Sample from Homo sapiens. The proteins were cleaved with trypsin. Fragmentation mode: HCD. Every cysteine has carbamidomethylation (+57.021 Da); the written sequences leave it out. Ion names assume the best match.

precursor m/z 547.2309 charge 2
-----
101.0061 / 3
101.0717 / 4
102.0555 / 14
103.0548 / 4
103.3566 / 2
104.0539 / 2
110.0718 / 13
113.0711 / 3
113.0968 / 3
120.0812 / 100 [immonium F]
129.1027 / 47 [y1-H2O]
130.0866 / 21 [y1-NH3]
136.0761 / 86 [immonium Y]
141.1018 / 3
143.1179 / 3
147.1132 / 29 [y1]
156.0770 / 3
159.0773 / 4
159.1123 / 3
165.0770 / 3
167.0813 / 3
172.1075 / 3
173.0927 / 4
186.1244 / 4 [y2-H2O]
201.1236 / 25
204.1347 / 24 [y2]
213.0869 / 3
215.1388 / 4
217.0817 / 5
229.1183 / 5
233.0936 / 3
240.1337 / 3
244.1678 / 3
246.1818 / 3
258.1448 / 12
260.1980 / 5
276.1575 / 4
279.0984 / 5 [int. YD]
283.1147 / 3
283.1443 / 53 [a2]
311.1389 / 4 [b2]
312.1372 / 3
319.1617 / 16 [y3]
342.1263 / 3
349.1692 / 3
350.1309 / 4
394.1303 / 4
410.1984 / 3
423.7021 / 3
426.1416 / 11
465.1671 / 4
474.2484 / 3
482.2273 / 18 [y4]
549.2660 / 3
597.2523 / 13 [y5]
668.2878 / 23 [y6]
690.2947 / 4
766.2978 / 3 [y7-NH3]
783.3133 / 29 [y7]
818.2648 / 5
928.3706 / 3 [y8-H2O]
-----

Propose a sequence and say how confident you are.
FYDAN[Deamidated]YDGK (0.99)

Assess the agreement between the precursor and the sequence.
Taking 547.2273 as the calculated m/z, the error equals +6.6 ppm.

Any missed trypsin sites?
None were missed.

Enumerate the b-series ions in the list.
b2.

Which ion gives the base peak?
Assignment for m/z 120.0812: immonium F, i.e. the immonium ion of phenylalanine.